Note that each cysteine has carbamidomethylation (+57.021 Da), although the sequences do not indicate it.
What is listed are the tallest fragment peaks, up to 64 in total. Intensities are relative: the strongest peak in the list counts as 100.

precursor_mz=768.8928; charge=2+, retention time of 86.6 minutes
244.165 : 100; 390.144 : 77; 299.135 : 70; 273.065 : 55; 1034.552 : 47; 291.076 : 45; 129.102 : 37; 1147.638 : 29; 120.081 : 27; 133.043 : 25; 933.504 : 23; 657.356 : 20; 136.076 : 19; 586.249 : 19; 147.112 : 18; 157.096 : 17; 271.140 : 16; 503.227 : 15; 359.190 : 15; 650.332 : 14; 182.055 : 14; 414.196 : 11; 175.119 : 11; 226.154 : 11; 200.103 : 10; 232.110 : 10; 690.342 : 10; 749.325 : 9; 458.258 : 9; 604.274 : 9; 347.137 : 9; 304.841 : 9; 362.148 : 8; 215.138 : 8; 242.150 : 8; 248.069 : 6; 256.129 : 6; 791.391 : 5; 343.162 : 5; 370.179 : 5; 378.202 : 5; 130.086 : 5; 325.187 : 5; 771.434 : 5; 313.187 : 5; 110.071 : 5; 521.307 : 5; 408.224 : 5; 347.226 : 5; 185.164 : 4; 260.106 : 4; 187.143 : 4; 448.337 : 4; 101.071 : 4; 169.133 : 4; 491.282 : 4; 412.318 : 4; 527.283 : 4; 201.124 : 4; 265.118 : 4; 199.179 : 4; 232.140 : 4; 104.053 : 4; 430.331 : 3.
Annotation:
immonium Q: 101.071
y(1)-H2O: 129.102
y(1)-NH3: 130.086
immonium C(cam): 133.043
immonium Y: 136.076
y(1): 147.112
int IT-CO: 187.143
int AQ: 200.103
int IT: 215.138
y(2)-H2O: 226.154
int CV-CO: 232.110
y(2): 244.165
int CV: 260.106
int TY: 265.118
b(2)-H2O: 273.065
b(2): 291.076
int LAQ: 313.187
int QVD: 343.162
y(3): 359.190
a(3): 362.148
int ITY: 378.202
b(3): 390.144
int AQVD: 414.196
y(4): 458.258
int ITYL: 491.282
b(4): 503.227
b(5): 604.274
y(6): 657.356
b(6)-H2O: 749.325
y(8): 933.504
y(9): 1034.552
y(10): 1147.638
Possible identities:
#1 [Carbamyl]-SCVITYLAQVDPK, firm, 99%
Mods: carbamylation on the N-terminus
Elemental formula: C67H109N17O22S
Error: +3.7 ppm
Bonds covered: 9 of 12
Organism: Homo sapiens

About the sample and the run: The biological material was derived from Homo sapiens. Recorded for this sample: material: liver tissue; method: LC-MS/MS, Q Exactive HF. Proteins were proteolysed with trypsin. MS/MS fragmentation: HCD.